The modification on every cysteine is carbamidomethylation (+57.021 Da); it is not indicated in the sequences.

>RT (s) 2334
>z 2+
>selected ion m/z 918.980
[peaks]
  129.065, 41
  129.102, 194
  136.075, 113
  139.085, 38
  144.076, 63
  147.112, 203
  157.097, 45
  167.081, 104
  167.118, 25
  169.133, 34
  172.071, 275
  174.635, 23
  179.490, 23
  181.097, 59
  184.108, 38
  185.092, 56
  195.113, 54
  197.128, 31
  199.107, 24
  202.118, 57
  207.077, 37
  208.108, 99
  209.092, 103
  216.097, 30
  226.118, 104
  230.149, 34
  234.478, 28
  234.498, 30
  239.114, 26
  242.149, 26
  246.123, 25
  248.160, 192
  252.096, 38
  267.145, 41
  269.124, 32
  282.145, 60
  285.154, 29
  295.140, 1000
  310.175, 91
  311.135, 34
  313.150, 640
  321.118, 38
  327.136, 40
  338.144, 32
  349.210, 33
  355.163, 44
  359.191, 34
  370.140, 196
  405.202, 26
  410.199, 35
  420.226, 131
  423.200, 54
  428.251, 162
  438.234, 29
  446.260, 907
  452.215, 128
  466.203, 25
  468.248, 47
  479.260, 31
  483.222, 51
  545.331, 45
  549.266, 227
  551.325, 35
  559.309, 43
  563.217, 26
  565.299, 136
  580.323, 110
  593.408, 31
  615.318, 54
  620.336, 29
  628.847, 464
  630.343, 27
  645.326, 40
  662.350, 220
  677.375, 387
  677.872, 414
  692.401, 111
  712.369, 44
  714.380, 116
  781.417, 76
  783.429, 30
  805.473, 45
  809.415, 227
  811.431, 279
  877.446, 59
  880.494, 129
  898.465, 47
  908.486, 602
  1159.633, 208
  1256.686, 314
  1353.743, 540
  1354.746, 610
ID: [Carbamyl]-QPSQPPPQEIFVPTTK
Confidence: firm
Calculated monoisotopic mass: 1835.9418 Da
Intensity explained: 69%
Cleavages seen: 12 of 15
Protein match: Small proline-rich protein 3 (SPRR3, Q9UBC9)
Organism: Homo sapiens
Stretches of unproven order: S3-Q4, P7-E9
Peak identities: 129.102 [y_1-18]; 144.076 [a_1]; 147.112 [y_1]; 172.071 [b_1]; 230.149 [y_2-18]; 248.160 [y_2]; 252.096 [b_2-17]; 269.124 [b_2]; 295.140 [PSQ-18 internal]; 313.150 [PSQ internal]; 338.144 [b_3-18]; 349.210 [y_3]; 355.163 [PQE internal]; 420.226 [QPPP internal]; 428.251 [y_4-18]; 446.260 [y_4]; 452.215 [PPQE internal]; 466.203 [b_4-18]; 468.248 [PQEI internal]; 545.331 [y_5]; 549.266 [PPPQE internal]; 565.299 [PPQEI internal]; 580.323 [y_10(2+)]; 620.336 [y_11-17(2+)]; 628.847 [y_11(2+)]; 662.350 [PPPQEI internal]; 677.375 [y_12(2+)]; 677.872 [y_12(2+)+i]; 692.401 [y_6]; 712.369 [PPQEIF internal]; 714.380 [PQEIFV internal]; 805.473 [y_7]; 1159.633 [y_10]; 1256.686 [y_11]; 1353.743 [y_12]; 1354.746 [y_12+i]

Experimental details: organism=Homo sapiens. The sample: material: lung tissue; clinical group: lung squamous cell carcinoma tumor; method: label-free LC-MS/MS, Q Exactive, basic reversed-phase fractionation; fraction: bRPLC fraction 01. Enzymatic digestion was performed using trypsin. Ion dissociation was performed by HCD.